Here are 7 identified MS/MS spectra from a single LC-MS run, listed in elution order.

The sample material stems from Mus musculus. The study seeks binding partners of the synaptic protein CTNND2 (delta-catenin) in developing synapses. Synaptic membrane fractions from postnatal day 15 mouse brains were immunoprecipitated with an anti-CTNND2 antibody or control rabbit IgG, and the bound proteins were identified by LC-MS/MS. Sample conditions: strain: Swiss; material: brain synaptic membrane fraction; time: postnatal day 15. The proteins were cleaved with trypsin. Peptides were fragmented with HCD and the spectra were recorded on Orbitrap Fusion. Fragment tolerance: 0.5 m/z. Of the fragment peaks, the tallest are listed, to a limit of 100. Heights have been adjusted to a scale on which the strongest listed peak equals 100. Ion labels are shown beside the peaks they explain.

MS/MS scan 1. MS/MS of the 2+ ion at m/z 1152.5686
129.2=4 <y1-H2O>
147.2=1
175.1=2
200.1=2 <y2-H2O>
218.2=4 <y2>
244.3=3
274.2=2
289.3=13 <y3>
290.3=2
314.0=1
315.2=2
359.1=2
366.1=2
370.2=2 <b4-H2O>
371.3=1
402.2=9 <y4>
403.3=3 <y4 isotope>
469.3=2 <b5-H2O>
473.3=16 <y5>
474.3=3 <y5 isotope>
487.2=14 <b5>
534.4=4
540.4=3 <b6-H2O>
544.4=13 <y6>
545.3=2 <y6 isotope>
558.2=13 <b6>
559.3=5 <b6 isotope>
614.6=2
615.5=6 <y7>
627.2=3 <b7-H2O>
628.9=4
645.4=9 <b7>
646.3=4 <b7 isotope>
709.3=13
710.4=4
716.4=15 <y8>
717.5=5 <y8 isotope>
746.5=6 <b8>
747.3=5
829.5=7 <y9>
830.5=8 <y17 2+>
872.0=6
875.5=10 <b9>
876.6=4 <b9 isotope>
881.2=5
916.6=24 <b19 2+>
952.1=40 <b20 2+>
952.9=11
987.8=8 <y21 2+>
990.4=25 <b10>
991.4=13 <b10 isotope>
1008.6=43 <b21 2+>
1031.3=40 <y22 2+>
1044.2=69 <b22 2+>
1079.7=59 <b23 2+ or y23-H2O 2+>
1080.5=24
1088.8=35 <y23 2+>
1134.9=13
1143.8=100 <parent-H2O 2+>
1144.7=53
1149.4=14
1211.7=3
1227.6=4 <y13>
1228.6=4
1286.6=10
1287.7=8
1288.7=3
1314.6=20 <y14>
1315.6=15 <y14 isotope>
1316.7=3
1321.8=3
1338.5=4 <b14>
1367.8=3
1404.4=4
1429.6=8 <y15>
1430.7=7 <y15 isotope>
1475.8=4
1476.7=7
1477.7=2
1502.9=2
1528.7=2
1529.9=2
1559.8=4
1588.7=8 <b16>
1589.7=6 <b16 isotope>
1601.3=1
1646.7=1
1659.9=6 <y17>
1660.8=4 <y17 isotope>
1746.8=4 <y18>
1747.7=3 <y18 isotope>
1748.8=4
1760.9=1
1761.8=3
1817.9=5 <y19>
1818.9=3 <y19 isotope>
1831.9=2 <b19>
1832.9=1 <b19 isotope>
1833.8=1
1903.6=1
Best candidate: KDSGVASTEDSSSSHITAAALAAK (prob. 0.99)

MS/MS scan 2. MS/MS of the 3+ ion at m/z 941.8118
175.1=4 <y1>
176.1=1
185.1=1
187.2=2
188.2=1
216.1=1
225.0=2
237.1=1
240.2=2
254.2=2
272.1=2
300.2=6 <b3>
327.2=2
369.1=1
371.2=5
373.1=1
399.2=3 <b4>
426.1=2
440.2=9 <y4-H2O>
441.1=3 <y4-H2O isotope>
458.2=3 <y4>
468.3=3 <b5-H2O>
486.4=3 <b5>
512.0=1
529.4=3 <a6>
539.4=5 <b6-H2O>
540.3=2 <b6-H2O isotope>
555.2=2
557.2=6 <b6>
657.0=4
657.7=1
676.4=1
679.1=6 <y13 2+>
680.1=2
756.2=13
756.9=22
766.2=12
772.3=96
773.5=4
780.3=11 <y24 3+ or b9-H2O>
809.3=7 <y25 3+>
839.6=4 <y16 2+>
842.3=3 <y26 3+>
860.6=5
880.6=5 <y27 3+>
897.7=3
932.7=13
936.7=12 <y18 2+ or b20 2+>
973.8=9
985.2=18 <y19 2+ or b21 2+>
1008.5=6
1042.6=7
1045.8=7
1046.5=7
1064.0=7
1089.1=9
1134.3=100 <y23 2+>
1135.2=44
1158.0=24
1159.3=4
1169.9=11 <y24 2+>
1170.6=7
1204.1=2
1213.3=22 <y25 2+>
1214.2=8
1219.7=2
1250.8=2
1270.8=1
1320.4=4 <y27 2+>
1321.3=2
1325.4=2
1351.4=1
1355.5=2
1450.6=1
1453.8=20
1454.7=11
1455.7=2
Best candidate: LADVSAPSGGPPPPHSPYSGPPSRGSPVR (prob. 0.90)

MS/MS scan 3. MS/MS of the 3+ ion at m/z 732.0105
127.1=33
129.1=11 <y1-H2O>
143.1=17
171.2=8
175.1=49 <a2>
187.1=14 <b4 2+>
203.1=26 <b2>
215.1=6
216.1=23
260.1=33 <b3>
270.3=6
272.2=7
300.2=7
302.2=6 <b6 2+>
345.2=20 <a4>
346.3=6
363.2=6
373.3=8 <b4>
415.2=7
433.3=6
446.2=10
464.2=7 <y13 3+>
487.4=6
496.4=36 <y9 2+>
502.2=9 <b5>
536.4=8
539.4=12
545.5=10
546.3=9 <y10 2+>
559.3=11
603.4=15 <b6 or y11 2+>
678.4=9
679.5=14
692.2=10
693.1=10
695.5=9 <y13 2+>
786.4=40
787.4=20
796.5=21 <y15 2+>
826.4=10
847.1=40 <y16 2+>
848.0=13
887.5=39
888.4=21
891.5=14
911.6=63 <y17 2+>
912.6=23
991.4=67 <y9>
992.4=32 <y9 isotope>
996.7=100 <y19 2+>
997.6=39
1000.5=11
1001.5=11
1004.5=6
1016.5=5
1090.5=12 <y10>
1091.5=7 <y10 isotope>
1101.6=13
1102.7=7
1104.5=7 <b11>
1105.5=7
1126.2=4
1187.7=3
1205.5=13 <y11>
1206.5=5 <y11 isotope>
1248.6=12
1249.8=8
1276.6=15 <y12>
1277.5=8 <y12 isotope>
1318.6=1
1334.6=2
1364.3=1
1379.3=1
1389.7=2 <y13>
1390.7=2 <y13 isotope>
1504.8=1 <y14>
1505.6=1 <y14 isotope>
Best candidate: AMGIETSDIADVPSDTSKNDK (prob. 0.99)

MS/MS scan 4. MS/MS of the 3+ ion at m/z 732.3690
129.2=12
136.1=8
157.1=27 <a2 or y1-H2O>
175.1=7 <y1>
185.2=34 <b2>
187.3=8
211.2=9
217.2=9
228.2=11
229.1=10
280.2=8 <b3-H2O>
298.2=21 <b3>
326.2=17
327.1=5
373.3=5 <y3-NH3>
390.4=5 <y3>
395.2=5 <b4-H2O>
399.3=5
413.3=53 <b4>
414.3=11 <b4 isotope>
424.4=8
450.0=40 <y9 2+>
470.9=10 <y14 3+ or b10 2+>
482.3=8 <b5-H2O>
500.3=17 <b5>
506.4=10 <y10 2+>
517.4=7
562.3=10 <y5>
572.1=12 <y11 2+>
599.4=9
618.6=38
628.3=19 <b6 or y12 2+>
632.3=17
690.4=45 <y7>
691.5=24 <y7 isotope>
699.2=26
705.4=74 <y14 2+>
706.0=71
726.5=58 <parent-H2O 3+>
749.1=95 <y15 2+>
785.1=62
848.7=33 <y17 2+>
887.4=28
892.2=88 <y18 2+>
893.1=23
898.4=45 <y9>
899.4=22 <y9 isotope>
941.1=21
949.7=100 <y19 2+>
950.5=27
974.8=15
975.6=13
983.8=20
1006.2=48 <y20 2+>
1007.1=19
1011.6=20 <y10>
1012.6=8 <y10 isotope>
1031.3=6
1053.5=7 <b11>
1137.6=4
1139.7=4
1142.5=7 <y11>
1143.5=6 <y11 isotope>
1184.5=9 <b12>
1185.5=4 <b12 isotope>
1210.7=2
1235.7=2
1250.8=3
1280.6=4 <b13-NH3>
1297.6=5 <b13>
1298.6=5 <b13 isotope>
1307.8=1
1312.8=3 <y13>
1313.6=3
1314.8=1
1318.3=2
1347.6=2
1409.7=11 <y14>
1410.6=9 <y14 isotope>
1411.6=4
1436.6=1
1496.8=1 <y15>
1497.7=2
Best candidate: SPLDSQASPGLMLHAGAATSQR (prob. 0.99)

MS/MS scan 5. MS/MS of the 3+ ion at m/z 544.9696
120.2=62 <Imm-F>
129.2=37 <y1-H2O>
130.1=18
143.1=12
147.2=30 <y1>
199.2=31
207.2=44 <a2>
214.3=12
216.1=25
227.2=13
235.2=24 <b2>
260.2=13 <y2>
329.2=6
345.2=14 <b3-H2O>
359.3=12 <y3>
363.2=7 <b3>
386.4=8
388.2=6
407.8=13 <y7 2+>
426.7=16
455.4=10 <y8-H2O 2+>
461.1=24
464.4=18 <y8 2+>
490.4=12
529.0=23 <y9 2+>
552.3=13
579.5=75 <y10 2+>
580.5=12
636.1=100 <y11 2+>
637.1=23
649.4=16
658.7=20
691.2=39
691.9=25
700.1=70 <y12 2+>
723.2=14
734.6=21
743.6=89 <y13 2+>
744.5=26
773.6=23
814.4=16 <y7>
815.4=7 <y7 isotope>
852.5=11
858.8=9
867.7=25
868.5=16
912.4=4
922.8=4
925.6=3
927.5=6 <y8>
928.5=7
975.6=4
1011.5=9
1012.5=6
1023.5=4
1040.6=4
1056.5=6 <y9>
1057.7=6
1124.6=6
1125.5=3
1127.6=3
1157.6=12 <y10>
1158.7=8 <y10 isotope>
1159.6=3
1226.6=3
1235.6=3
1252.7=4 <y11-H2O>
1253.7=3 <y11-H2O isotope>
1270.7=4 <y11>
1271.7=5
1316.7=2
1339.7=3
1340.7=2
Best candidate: FSQLTELPRSDVLK (prob. 0.99)

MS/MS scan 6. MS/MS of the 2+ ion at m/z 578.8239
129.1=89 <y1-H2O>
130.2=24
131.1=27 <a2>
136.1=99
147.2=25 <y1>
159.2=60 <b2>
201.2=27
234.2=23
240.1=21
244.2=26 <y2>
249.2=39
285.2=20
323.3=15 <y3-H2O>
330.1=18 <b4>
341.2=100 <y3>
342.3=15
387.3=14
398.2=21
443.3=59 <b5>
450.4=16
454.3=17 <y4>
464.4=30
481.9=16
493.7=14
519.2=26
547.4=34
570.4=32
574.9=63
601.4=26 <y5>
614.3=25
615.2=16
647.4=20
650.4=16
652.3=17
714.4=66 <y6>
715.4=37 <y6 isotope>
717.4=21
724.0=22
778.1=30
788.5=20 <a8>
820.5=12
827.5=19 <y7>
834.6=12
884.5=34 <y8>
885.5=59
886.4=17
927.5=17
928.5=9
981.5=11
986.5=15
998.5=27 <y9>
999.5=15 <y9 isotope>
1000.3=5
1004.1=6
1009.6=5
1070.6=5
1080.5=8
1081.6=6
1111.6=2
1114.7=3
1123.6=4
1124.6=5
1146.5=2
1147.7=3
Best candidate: SANGLLM(+15.99)LPPK (prob. 0.99)

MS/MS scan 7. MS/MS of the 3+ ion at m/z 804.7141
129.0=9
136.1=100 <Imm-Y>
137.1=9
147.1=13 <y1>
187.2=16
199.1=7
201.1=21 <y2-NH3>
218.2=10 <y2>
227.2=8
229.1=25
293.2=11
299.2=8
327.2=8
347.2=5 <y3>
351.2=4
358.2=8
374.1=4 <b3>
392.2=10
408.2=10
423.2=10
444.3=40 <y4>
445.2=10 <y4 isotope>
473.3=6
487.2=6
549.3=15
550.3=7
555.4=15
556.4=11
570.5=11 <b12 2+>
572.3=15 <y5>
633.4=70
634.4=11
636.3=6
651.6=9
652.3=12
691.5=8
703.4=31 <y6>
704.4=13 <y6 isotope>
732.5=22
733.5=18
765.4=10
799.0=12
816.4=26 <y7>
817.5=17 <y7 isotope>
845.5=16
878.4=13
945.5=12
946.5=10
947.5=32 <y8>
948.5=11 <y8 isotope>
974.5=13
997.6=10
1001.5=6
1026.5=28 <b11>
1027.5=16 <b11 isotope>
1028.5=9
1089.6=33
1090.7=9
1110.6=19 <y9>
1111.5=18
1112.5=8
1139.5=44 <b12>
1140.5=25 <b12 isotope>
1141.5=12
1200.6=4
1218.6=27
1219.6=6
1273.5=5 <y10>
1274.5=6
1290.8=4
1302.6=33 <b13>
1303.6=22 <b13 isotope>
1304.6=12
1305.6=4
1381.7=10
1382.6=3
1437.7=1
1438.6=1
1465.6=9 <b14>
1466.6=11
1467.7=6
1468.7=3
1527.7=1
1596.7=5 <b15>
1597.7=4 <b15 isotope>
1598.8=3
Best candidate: (-17.03)-QYVGAAHGMAGIYYMLMQPEAK (prob. 0.99)